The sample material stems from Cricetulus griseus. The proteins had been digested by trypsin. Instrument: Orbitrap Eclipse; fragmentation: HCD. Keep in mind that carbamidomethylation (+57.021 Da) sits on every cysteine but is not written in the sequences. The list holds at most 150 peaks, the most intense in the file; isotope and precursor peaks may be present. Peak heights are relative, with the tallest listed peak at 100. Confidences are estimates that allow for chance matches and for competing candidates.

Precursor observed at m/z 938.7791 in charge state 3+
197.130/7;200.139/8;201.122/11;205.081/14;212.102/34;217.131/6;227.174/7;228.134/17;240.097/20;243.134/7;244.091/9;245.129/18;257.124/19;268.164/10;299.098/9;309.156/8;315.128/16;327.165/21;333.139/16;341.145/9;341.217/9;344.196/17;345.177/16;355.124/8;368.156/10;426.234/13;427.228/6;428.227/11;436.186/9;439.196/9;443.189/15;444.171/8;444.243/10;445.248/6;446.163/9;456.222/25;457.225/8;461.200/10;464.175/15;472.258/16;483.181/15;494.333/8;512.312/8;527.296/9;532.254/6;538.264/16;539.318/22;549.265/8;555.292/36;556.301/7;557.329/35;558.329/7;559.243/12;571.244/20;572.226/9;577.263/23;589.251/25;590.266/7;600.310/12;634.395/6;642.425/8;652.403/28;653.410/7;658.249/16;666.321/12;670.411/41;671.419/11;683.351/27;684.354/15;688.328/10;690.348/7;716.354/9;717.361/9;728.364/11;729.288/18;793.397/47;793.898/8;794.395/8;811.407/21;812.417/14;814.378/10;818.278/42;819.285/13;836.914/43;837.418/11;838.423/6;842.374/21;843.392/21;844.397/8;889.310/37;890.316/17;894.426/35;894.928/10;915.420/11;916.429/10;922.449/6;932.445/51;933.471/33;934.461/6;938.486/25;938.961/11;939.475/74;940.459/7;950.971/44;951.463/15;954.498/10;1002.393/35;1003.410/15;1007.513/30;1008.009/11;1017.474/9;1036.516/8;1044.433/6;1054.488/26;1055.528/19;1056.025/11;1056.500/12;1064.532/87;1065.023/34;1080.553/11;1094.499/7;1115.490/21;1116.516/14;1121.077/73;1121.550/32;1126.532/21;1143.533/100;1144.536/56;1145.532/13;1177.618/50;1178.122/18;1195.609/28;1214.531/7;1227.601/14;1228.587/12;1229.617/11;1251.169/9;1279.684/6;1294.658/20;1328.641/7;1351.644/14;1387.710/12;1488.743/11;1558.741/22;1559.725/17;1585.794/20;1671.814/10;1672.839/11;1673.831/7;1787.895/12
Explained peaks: y10 1143.533 | y10 M+1 1144.536 | y8 932.445 | b7 670.411 | internal-PNPFV 555.292 | b6 557.329 | b7-18 652.403 | internal-PNPFVQ 683.351 | y5 589.251 | internal-PNPF 456.222 | b6-18 539.318 | b15 1558.741 | b4-18 327.165 | y5-18 571.244 | internal-PFV 344.196 | b4 345.177 | y3 333.139 | y3-18 315.128 | internal-PQDGME 658.249 | y4-18 443.189 | internal-PNPFVQ M+1 684.354 | b12 1227.601 | y2 205.081 | b5-18 426.234 | y10 M+2 1145.532 | internal-PFVQQ 600.310 | y8-17 915.420 | b7 M+1 671.419 | y8-17 M+1 916.429 | y6 688.328 | y4 461.200 | b5 444.243 | b16 1671.814 | y5-17 572.226 | internal-PQD 341.145 | internal-PNP 309.156 | internal-PNPF M+1 457.225 | y4-17 444.171 | b7-18 M+1 653.410 | b6 M+1 558.329 | b5 M+1 445.248
Match: GTSVVLICPQDGMEAIPNPFVQQQDA
Reliability: 99%
Modified residues: only the fixed ones
Elemental formula: C121H192N32O41S2
Calculated monoisotopic mass: 2813.3364 Da
Precursor error: -7.4 ppm
Matched intensity: 31%
Bonds covered: 13 of 25
Taxon: Cricetulus griseus
Precursor neutral mass: 2813.315 Da